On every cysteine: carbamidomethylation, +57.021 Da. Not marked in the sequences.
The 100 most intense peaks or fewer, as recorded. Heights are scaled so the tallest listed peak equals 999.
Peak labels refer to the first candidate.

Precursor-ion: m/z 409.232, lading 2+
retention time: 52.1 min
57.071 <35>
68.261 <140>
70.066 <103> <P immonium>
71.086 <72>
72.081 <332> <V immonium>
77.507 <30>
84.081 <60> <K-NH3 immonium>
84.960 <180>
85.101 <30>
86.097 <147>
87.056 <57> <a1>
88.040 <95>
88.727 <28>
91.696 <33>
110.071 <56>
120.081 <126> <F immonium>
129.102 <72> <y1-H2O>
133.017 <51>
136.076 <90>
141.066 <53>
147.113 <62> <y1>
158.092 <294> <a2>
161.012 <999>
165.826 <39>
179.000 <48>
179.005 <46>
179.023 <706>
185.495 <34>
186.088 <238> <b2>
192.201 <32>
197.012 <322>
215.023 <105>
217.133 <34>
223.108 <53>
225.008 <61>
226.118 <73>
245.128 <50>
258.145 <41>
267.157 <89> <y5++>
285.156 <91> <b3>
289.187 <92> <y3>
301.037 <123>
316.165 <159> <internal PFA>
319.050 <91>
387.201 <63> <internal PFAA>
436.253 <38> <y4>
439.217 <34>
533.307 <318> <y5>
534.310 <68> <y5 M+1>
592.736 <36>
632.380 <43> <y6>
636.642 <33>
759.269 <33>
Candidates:
1) NAVPFAAK [high, 99%]
Mods: none
Formula: C38H60N10O10
Calculated monoisotopic mass: 816.4494 Da
Explained intensity: 36%
Backbone bonds with an ion: 5 of 7
Measured neutral mass: 816.449 Da
Order not shown by the fragments: N1-A2

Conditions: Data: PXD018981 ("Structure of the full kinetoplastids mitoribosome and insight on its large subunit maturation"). The study covers Leishmania tarentolae and Trypanosoma cruzi cruzi. The enzyme used for digestion was trypsin. MS instrument: Q Exactive.